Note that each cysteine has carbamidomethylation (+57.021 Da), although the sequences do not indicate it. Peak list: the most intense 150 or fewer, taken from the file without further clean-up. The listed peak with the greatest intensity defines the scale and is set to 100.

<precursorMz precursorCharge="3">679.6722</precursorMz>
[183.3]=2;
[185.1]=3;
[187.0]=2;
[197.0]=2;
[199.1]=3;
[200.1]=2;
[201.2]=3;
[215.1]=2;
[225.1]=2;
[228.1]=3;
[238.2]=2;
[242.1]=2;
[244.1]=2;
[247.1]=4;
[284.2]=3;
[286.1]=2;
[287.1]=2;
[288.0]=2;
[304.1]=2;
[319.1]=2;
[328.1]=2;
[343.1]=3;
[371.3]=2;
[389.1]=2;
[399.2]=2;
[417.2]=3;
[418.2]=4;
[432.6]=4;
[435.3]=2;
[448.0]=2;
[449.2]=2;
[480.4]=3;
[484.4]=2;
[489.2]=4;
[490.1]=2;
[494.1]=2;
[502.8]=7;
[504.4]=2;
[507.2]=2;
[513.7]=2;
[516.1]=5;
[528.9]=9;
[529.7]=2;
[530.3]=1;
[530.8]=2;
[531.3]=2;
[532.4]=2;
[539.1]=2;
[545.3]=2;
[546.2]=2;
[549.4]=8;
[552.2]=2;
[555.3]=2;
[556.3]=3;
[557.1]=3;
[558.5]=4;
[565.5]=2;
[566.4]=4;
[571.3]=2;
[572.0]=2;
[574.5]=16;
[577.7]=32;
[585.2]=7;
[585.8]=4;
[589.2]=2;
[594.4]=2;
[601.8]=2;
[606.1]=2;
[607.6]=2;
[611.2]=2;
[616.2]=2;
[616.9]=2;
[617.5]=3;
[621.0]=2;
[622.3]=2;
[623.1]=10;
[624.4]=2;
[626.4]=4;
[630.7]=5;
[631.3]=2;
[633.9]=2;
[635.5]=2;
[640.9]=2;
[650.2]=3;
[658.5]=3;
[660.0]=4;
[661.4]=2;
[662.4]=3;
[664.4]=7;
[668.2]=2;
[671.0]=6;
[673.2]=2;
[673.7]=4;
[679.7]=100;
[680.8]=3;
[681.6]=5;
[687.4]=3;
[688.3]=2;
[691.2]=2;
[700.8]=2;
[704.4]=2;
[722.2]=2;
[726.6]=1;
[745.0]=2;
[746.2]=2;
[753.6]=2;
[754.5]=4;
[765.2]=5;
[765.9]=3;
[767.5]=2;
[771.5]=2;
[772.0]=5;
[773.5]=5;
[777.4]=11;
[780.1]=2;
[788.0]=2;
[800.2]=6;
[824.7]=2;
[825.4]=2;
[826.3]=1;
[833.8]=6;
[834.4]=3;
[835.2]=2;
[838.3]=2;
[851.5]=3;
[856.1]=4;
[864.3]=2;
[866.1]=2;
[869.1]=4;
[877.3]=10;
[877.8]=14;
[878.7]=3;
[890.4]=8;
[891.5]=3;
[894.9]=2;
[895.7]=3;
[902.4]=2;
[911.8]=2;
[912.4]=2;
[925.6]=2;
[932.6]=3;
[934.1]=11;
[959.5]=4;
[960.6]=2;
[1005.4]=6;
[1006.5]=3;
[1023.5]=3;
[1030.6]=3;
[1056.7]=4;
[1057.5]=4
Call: GLISHMQQHDILDTLCR
P(correct): 0.99
Modifications: only the fixed ones
Molecular formula: C85H141N27O27S2
Monoisotopic mass: 2035.9932 Da
Share of listed intensity explained: 19%
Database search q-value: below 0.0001
Organism: Mus musculus
Precursor neutral mass: 2035.995 Da
Fragment annotation:
| m/z | ion |
|---|---|
| 549.4 | y4 |
| 664.4 | y5 |
| 777.4 | y6 |
| 890.4 | y7 |
| 1005.4 | y8 |
| 833.8 | y13++ |
| 877.8 | y14++ |
| 934.1 | y15++ |
| 623.1 | y15+++ |
| 284.2 | b3 |
| 371.3 | b4 |
| 767.5 | b7 |
| 574.5 | b10++ |
| 687.4 | b12++ |
| 891.5 | y7 isotope |
| 1006.5 | y8 isotope |

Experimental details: organism=Mus musculus. The study asks which proteins the TP53 target E3 ubiquitin ligase RNF144B controls during suppression of transformation. Oncogene-expressing (E1A and HRas G12V) mouse embryonic fibroblasts carrying a control shRNA against Renilla luciferase or an shRNA against Rnf144b were compared by label-free steady-state proteomics in three biological replicates each. Recorded for this sample: material: oncogene-expressing (E1A, HRas G12V) mouse embryonic fibroblasts; genotype: Rnf144b knockdown (shRNA); medium: DMEM with 10% FBS. Enzyme: trypsin. MS2 spectra: HCD, acquired on Orbitrap Eclipse. Fragment tolerance: 0.5 m/z.